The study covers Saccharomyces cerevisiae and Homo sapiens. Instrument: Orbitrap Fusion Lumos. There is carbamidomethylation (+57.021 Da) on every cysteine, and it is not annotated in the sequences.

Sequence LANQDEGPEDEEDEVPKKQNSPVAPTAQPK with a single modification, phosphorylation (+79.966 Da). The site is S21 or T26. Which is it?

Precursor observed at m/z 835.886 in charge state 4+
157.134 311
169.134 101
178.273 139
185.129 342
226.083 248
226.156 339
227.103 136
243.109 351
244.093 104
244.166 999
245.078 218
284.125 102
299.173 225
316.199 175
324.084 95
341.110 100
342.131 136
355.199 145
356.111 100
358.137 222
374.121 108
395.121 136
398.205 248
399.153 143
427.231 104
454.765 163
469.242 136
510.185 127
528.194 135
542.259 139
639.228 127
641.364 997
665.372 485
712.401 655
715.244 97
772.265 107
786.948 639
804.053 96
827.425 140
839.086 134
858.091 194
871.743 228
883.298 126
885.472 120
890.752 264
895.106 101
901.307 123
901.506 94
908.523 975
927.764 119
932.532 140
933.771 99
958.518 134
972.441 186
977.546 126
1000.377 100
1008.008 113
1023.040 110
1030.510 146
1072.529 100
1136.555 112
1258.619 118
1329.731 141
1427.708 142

The answer is S21, corresponding to LANQDEGPEDEEDEVPKKQNS[Phospho]PVAPTAQPK. For y6 at 641.364, y7 at 712.401 and y9 at 908.523, S21 gives a match and placement on T26 gives none.

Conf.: 99%
Peak labels:
- a2, 157.134
- b2, 185.129
- y2-H2O, 226.156
- internal PE, 227.103
- internal NQ, 243.109
- internal QD, 244.093
- y2, 244.166
- internal DE, 245.078
- internal EGP, 284.125
- b3, 299.173
- internal PED, 342.131
- y3-NH3, 355.199
- internal EDE-H2O, 356.111
- internal NQD, 358.137
- internal EDE, 374.121
- internal PTAQ, 398.205
- internal DEGP, 399.153
- b4, 427.231
- y9(2+), 454.765
- b5, 542.259
- y6, 641.364
- y7, 712.401
- internal PEDEED, 715.244
- y15-H3PO4(2+), 786.948
- y15-NH3(2+), 827.425
- y23(3+), 871.743
- y16(2+), 885.472
- y24(3+), 890.752
- y9, 908.523
- y25(3+), 933.771
- y18-H3PO4(2+), 958.518
- y10-H3PO4, 977.546
- y19-H3PO4(2+), 1023.040
- y20(2+), 1136.555
- y13-H2O, 1427.708